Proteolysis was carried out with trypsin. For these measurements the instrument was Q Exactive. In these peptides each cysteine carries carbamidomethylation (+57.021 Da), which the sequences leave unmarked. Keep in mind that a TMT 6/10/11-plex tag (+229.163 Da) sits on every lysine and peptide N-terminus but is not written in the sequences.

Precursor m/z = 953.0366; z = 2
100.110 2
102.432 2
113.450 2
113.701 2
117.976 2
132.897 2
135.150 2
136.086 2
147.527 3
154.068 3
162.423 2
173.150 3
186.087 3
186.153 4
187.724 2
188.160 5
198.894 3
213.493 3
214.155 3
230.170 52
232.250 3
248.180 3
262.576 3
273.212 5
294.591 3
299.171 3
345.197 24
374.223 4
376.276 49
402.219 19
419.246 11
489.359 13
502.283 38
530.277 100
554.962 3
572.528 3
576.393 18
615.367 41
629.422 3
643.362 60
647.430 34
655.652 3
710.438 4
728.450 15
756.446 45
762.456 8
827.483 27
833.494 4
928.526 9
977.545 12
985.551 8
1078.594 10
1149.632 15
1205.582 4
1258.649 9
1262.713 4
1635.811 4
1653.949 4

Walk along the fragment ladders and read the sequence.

The precursor at m/z 953.0366, charge 2+, has a neutral mass of 1904.059 Da.

For the y series, read from the C-terminus and start from water plus a proton (19.018):
y1 376.276: +357.258 = K(+229.16)
y2 489.359: +113.083 = L/I
y3 576.393: +87.034 = S
y4 647.430: +71.037 = A
y5 762.456: +115.026 = D
y6 833.494: +71.038 = A
y8 977.545: +144.051 = a gap that may be G + S (this step gives no order)
y9 1078.594: +101.049 = T
y10 1149.632: +71.038 = A
y11 1262.713: +113.081 = L/I
End of the y ladder to MH+: 642.35 = an unread stretch

b ladder, starting at 1.007 for a proton, read from the N-terminus:
b1 345.197: +344.190 = D with the terminal +229.16
b2 402.219: +57.022 = G
b3 530.277: +128.058 = Q
b4 643.362: +113.085 = L/I
b5 756.446: +113.084 = L/I
b6 827.483: +71.037 = A
b7 928.526: +101.043 = T
b8 985.551: +57.025 = G
b ion 1258.649: +273.098 = a gap that may be C(+57.02) + L/I, or S + W (this step gives no order)

Across the two ladders, b 985.551 to the complement of y 833.494: 87.03 = S

The assignment is DGQLIATGSADASIK, and calculation gives its mass as 1904.062 Da. Telling L from I takes more than these masses.

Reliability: 0.99
Peak assignments: 376.276 [y1], 489.359 [y2], 576.393 [y3], 647.430 [y4], 762.456 [y5], 833.494 [y6], 977.545 [y8], 1078.594 [y9], 1149.632 [y10], 1262.713 [y11], 345.197 [b1], 402.219 [b2], 530.277 [b3], 643.362 [b4], 756.446 [b5], 827.483 [b6], 928.526 [b7], 985.551 [b8], 1258.649 [b11], 629.422 [y4-H2O], 374.223 [a2], 502.283 [a3], 615.367 [a4], 728.450 [a5], 186.087 [int GQ], 299.171 [int GQL], 230.170 [cleaved tag]